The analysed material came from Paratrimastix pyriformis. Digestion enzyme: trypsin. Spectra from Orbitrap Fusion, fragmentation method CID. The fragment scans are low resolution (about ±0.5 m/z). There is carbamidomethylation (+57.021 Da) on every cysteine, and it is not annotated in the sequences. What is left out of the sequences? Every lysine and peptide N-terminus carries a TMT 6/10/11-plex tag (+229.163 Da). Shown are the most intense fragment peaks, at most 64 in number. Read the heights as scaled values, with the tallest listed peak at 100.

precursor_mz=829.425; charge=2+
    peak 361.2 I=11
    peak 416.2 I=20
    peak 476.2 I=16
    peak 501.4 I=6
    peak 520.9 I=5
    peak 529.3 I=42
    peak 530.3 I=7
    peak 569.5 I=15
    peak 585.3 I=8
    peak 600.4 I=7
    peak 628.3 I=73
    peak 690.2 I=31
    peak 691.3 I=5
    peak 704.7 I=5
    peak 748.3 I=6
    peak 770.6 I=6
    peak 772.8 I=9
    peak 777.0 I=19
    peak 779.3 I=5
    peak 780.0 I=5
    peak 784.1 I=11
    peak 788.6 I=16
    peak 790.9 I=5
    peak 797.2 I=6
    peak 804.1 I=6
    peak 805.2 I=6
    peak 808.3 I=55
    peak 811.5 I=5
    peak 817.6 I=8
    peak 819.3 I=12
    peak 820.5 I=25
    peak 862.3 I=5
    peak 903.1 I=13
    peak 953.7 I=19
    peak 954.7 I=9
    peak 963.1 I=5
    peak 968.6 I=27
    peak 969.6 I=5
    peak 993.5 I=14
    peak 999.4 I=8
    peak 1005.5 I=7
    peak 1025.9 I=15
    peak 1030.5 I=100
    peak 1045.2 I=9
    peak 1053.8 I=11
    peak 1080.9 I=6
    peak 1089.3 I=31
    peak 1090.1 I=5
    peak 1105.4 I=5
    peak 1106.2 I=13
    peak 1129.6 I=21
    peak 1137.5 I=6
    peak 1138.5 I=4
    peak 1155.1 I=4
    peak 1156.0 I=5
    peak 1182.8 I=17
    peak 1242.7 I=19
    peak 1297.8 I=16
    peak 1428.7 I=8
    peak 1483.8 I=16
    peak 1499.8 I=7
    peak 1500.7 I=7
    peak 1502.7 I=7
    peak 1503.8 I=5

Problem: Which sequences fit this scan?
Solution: WLVPAGDVDDADR (prob. 99%)

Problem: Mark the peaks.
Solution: 361.2 is y3 +ADR | 476.2 is y4 +D | 690.2 is y6 +VD | 805.2 is y7 +D | 862.3 is y8 +G | 1030.5 is y10 +PA | 1129.6 is y11 +V | 1242.7 is y12 +L | 416.2 is b1 +W | 529.3 is b2 +L | 628.3 is b3 +V | 968.6 is b7 | 1182.8 is b9 +VD | 1297.8 is b10 +D | 1483.8 is b12 +AD | 501.4 is a2 | 600.4 is a3 | 820.5 is precursor-H2O²⁺ | 530.3 is b2 iso1 | 691.3 is y6 iso1 | 969.6 is b7 iso1

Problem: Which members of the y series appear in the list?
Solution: y3, y4, y6, y7, y8, y10, y11 and y12.

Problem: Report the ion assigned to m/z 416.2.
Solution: m/z 416.2 represents b1, namely the first residue (W), charge 1+.